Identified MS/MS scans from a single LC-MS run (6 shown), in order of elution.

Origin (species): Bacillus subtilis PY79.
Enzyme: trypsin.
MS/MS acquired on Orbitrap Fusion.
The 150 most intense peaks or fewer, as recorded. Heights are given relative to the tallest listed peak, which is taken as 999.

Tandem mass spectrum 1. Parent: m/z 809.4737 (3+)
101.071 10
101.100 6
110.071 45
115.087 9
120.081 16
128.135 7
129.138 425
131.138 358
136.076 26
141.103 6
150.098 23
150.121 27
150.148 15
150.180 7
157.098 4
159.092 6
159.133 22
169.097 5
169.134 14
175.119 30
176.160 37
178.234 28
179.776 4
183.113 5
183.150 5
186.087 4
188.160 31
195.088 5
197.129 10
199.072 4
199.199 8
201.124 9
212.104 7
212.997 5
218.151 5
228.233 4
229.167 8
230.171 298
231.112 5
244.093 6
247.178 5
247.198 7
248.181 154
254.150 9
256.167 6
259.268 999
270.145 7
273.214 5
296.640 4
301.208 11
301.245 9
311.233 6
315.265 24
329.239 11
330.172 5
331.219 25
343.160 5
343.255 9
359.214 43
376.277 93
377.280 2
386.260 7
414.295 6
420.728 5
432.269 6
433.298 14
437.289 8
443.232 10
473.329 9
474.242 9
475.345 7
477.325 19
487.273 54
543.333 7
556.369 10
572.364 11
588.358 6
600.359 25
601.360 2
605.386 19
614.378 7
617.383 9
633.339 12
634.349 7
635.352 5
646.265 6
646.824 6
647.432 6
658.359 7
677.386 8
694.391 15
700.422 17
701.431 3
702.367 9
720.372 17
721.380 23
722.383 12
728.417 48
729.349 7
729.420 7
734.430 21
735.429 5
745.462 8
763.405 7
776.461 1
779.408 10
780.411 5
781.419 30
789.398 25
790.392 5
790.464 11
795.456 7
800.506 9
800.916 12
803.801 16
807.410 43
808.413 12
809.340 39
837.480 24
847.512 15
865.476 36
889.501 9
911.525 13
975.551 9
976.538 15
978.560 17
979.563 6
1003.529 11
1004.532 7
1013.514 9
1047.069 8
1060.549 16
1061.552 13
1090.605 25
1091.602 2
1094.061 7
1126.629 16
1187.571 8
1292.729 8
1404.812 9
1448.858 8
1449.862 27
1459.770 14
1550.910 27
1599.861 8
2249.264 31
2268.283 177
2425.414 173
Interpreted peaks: y1 (376.277), y2 (477.325), y3 (605.386), y4 (734.430), y5 (847.512), y7 (1090.605), b1 (359.214), b2 (487.273), b3 (600.359), b4 (728.417), b5 (865.476), b6 (978.560), b8 (1449.862), y3-NH3 (588.358), a1 (331.219), a3 (572.364), a4 (700.422), a5 (837.480), parent (2425.414), immonium Q (101.071), immonium H (110.071), intact tag (230.171), reporter ion (128.135), reporter ion (129.138), reporter ion (131.138), y1 13C (377.280), b3 13C (601.360), a4 13C (701.431), b4 13C (729.420), y4 13C (735.429), b6 13C (979.563), y7 13C (1091.602)
Peptide matches:
1. [TMT6plex]-EQLQHLK[TMT6plex]NELEQTK[TMT6plex] with an M+1 precursor	99%

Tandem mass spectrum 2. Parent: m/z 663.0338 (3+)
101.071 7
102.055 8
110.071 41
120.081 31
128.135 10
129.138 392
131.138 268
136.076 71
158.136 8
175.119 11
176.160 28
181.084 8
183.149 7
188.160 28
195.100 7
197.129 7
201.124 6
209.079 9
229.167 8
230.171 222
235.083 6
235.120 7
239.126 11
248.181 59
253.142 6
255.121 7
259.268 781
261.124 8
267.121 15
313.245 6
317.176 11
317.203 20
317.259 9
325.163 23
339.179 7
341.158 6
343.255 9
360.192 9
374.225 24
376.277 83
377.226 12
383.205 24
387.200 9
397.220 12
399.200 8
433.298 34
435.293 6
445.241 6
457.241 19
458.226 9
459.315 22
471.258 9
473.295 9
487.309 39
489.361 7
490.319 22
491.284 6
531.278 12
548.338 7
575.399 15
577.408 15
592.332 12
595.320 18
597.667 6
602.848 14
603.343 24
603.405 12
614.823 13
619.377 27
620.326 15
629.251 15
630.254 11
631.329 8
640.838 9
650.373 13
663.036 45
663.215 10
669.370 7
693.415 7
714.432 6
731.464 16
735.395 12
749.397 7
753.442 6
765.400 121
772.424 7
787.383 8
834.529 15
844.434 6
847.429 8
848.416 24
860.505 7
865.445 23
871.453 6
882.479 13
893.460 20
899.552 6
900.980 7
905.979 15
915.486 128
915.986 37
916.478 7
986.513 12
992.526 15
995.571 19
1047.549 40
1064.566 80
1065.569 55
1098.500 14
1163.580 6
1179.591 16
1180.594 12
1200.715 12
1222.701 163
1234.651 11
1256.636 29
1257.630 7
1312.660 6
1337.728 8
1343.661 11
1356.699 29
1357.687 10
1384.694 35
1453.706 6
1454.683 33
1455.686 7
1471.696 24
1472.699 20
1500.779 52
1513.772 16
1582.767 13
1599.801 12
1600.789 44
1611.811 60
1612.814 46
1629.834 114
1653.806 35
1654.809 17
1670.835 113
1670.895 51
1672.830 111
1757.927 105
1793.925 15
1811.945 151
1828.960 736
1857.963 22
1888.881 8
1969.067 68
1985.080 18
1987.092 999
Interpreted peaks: y1 (376.277), y2 (490.319), y3 (603.405), y4 (731.464), y6 (995.571), y8 (1222.701), y9 (1337.728), y9++ (669.370), y10 (1500.779), y12 (1670.895), b1 (317.203), b2 (374.225), b3 (487.309), b4 (650.373), b5 (765.400), b6 (893.460), b7 (992.526), b9 (1256.636), b10 (1384.694), b12 (1611.811), y2-NH3 (473.295), y4-NH3 (714.432), y8-H2O++ (602.848), y8-NH3++ (603.343), a3 (459.315), a10 (1356.699), parent+++ (663.036), parent (1987.092), immonium Q (101.071), immonium Y (136.076), intact tag (230.171), reporter ion (128.135), reporter ion (129.138), reporter ion (131.138), b9 13C (1257.630), b12 13C (1612.814)
Peptide matches:
1. [TMT6plex]-SGLYDQVIEQLNK[TMT6plex] with a sodium ion in place of a proton (+21.982 Da); the site is not settled	90%

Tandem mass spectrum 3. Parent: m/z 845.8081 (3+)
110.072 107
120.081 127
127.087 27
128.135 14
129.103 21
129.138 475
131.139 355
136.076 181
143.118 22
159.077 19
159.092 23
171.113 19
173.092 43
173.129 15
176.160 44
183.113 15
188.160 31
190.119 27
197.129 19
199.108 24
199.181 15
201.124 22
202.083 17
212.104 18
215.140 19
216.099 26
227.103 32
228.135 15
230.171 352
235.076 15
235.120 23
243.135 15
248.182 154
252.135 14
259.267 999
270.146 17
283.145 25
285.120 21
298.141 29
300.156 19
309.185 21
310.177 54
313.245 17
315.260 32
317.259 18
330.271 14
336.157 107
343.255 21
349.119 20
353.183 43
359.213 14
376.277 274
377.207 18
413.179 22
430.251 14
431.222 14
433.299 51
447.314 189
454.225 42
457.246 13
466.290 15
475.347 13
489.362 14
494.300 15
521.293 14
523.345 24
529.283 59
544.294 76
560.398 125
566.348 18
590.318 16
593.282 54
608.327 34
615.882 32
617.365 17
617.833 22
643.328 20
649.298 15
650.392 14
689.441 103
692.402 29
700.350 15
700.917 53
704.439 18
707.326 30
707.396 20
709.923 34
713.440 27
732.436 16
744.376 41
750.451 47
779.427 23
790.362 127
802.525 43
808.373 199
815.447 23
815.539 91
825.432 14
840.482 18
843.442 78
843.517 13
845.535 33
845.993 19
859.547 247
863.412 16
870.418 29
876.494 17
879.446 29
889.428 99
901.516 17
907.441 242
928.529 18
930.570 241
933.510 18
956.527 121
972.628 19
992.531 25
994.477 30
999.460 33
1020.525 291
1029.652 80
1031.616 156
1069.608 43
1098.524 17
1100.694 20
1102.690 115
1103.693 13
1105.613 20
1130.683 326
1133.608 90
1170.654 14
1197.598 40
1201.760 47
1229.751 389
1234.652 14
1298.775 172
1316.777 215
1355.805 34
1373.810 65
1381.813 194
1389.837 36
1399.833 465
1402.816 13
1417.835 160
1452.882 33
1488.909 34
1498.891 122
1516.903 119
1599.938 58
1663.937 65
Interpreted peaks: y1 (376.277), y2 (447.314), y3 (560.398), y4 (689.441), y5 (802.525), y6 (859.547), y7 (972.628), y8 (1029.652), y9 (1100.694), y13 (1402.816), b1 (377.207), b3 (593.282), b4 (707.326), b5 (808.373), b6 (907.441), b7 (1020.525), b8 (1133.608), b9 (1234.652), b3-CH4SO (529.283), b4-CH4SO (643.328), b5-CH4SO (744.376), b5-H2O (790.362), b6-CH4SO (843.442), b6-H2O (889.428), b7-CH4SO (956.527), b8-CH4SO (1069.608), b9-CH4SO (1170.654), a6 (879.446), a7 (992.531), a8 (1105.613), int GGS (202.083), int TGG (216.099), int GIG (228.135), int GLE (300.156), intact tag (230.171), reporter ion (128.135), reporter ion (129.138), reporter ion (131.139)
Peptide matches:
1. [TMT6plex]-M[Oxidation]TN[Deamidated]NTVLITGGSAGIGLELAK[TMT6plex]	95%

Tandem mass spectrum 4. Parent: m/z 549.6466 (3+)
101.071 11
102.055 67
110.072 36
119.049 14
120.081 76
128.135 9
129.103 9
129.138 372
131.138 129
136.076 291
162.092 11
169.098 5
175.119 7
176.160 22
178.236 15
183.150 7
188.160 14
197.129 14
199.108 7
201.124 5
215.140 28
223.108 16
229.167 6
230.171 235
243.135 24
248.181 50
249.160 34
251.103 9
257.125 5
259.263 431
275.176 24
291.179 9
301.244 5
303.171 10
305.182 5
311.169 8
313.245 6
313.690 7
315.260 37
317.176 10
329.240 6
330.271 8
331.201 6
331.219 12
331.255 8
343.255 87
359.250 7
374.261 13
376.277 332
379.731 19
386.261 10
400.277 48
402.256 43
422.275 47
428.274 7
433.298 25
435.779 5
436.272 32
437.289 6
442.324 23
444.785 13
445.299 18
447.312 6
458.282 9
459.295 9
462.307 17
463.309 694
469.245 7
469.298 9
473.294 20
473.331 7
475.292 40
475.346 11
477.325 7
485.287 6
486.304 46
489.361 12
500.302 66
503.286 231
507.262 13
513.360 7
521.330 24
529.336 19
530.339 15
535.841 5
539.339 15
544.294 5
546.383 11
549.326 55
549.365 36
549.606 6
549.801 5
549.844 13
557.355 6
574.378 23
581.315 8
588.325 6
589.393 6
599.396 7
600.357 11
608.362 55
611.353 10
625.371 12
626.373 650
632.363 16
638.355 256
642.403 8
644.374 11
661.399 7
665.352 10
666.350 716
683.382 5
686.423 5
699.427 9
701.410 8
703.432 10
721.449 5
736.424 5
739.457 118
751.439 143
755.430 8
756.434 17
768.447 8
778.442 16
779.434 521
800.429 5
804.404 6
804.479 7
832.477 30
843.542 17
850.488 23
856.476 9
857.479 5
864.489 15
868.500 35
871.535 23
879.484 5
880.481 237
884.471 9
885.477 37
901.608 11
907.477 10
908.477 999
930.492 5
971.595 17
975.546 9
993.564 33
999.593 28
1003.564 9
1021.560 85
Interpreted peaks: y1 (376.277), y2 (463.309), y3 (626.373), y3++ (313.690), y4 (739.457), y5 (868.500), b1 (343.255), b2 (400.277), b3 (503.286), b4 (666.350), b5 (779.434), b6 (908.477), b7 (1021.560), y1-NH3 (359.250), y2-H2O (445.299), y3-H2O (608.362), y4-H2O (721.449), y5-H2O (850.488), a1 (315.260), a3 (475.292), a4 (638.355), a5 (751.439), a6 (880.481), a7 (993.564), int LE-CO (215.140), int YS-CO (223.108), int LE (243.135), int YS (251.103), immonium E (102.055), immonium Y (136.076), intact tag (230.171), reporter ion (128.135), reporter ion (129.138), reporter ion (131.138)
Peptide matches:
1. [TMT6plex]-LGCYLEIYSK[TMT6plex]	99%

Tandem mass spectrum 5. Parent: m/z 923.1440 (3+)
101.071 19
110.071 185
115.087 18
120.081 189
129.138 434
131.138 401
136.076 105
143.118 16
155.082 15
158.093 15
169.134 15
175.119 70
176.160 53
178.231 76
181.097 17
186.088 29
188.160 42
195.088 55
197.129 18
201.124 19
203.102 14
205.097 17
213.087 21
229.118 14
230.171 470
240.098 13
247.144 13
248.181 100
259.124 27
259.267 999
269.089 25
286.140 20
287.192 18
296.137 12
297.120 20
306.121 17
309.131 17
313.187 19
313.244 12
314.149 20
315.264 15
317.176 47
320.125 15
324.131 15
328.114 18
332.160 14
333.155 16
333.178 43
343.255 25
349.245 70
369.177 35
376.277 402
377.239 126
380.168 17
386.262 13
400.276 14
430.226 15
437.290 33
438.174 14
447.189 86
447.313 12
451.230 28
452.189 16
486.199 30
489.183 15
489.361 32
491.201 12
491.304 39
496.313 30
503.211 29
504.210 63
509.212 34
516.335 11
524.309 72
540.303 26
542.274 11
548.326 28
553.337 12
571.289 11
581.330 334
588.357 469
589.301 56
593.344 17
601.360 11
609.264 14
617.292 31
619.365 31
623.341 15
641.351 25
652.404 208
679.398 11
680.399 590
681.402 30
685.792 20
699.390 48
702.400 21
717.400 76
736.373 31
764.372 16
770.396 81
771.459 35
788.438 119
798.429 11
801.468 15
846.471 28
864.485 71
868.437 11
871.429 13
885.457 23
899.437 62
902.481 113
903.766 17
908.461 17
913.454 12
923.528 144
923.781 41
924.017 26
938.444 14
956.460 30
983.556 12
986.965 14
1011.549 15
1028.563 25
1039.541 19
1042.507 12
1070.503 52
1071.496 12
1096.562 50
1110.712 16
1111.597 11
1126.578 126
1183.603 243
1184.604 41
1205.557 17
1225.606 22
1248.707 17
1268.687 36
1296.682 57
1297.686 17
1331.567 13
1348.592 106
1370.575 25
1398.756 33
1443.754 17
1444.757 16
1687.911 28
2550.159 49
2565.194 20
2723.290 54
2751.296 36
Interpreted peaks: y1 (376.277), y2 (491.304), y3 (588.357), y4 (717.400), y5 (788.438), y6 (902.481), y7 (1039.541), y8 (1096.562), y9 (1225.606), y11++ (736.373), b1 (377.239), b2 (524.309), b3 (581.330), b4 (680.399), b6 (864.485), b7 (1011.549), b8 (1126.578), b9 (1183.603), b10 (1296.682), b11 (1443.754), y4-H2O (699.390), y6-NH3 (885.457), b6-H2O (846.471), a1 (349.245), a2 (496.313), a3 (553.337), a4 (652.404), a7 (983.556), a10 (1268.687), int NA-CO (158.093), int VP-CO (169.134), int NA (186.088), int GH (195.088), int VP (197.129), int VE-CO (201.124), int FG (205.097), int PD (213.087), int VE (229.118), int FV (247.144), int DGI (286.140), int EGH-H2O (306.121), int GHN (309.131), int PSF-H2O (314.149), int FDG (320.125), int EGH (324.131), int PSF (332.160), int GHNA (380.168), int EGHN (438.174), int PSFD (447.189), int HNAE (452.189), int PSFDG (504.210), int PSFDGI (617.292), immonium H (110.071), immonium F (120.081), intact tag (230.171), reporter ion (129.138), reporter ion (131.138), b4 13C (681.402), b9 13C (1184.604), b10 13C (1297.686), b11 13C (1444.757)
Peptide matches:
1. [TMT6plex]-FFGVPSFDGIFVEGHNAEPDK[TMT6plex]	99%

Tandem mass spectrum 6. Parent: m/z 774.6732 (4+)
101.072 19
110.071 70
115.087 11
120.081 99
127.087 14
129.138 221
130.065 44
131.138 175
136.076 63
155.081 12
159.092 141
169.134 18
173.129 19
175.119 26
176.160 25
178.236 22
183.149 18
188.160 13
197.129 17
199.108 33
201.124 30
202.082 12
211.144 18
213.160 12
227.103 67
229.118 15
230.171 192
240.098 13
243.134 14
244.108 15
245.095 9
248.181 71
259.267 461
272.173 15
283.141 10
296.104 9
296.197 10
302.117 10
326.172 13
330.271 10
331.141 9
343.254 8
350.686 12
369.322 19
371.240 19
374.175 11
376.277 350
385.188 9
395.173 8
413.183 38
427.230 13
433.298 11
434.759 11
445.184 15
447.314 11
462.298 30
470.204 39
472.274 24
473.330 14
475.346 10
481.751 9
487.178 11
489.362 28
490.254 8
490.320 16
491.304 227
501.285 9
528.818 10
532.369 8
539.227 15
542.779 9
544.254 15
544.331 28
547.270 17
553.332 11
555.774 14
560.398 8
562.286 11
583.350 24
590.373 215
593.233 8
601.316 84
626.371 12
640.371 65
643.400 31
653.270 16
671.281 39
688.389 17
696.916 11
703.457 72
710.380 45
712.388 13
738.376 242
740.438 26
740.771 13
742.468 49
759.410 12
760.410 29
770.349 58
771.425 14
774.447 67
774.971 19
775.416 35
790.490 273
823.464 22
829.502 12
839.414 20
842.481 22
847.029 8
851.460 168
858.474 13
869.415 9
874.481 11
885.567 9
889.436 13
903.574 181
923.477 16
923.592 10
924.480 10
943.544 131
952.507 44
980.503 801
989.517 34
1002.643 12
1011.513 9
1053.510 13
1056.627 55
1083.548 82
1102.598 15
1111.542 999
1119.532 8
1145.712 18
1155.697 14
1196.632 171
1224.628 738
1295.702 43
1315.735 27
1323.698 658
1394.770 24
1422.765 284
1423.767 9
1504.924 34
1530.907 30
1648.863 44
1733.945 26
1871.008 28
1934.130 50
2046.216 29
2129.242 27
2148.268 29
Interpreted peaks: y1 (376.277), y2 (491.304), y3 (590.373), y4 (703.457), y5 (790.490), y6 (903.574), y7 (1002.643), b3 (472.274), b4 (601.316), b5 (738.376), b6 (851.460), b7 (980.503), b8 (1111.542), b9 (1224.628), b10 (1323.698), b11 (1422.765), b12++ (760.410), b13 (1648.863), y6-H2O (885.567), b7-H2O++ (481.751), b8-H2O++ (547.270), a5 (710.380), a6 (823.464), a7 (952.507), a8 (1083.548), a9 (1196.632), a10 (1295.702), a11 (1394.770), int VP-CO (169.134), int IS-CO (173.129), int VP (197.129), int PE-CO (199.108), int IS (201.124), int SN (202.082), int IV (213.160), int PE (227.103), int LE (243.134), int WG (244.108), int VVP (296.197), int VPE (326.172), int WGS (331.141), int LEM (374.175), int PEW-H2O (395.173), int PEW (413.183), int WGSN (445.184), int PEWG (470.204), int PEWGSN (671.281), immonium H (110.071), immonium W (159.092), intact tag (230.171), reporter ion (129.138), reporter ion (131.138), b11 13C (1423.767)
Peptide matches:
1. [TMT6plex]-AGNEHLEMIVVPEWGSNVISLVDK[TMT6plex] with an M+1 precursor	98%